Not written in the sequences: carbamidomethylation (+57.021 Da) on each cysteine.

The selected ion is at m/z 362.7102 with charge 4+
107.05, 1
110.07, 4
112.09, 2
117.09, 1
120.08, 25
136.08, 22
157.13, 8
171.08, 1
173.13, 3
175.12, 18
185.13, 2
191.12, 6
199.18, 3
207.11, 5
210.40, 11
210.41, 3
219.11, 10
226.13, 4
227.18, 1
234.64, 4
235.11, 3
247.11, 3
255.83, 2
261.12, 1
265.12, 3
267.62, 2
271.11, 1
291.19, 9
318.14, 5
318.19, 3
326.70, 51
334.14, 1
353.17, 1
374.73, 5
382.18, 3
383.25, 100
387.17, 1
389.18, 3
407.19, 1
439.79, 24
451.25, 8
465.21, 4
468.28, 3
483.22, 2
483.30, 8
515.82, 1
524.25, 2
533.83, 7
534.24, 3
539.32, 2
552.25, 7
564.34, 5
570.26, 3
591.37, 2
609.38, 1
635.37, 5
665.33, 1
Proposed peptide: FAYTSLLAIHRR (confident)
Calculated monoisotopic mass: 1446.8096 Da
Matched intensity: 88%
Precursor neutral mass: 1446.812 Da
Peak labels: immonium H (110.07) | immonium R-NH3 (112.09) | immonium F (120.08) | immonium Y (136.08) | LA-CO internal (157.13) | y1 (175.12) | LA internal (185.13) | a2 (191.12) | LL-CO internal (199.18) | AY-CO internal (207.11) | b2 (219.11) | y3-NH3++ (226.13) | LL internal (227.18) | y3++ (234.64) | AY internal (235.11) | YT-H2O internal (247.11) | y6+++ (255.83) | YT internal (265.12) | y4++ (291.19) | y5-NH3++ (318.19) | y5++ (326.70) | y6-NH3++ (374.73) | b3 (382.18) | y6++ (383.25) | y7++ (439.79) | y3-NH3 (451.25) | b4-H2O (465.21) | y3 (468.28) | b4 (483.22) | y8++ (483.30) | y9++ (533.83) | b5-H2O (552.25) | y4-NH3 (564.34) | b5 (570.26) | y5-NH3 (635.37) | b6-H2O (665.33)

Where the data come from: Taxon: Homo sapiens. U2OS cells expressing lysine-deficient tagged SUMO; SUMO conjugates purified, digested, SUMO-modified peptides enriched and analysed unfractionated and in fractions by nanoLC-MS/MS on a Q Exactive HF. The sample: strain: U2OS; material: cells; method: Q Exactive HF; fraction: F6. Protein cleavage by trypsin. Ion dissociation was performed by HCD.